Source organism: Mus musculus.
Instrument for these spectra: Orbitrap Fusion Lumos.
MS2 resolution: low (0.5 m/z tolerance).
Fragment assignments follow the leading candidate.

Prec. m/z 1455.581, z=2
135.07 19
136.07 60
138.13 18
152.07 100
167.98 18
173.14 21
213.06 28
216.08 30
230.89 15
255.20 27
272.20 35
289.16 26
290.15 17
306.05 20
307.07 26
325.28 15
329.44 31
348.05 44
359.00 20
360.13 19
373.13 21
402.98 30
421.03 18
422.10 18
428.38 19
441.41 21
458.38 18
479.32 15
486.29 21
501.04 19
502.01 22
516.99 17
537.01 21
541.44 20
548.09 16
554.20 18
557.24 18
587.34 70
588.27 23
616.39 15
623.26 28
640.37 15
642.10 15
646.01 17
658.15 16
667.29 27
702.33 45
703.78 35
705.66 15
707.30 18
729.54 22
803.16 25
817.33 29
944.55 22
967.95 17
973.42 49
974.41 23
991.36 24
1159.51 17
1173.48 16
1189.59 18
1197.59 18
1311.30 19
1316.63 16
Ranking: no confident match
Neutral mass: 2909.147 Da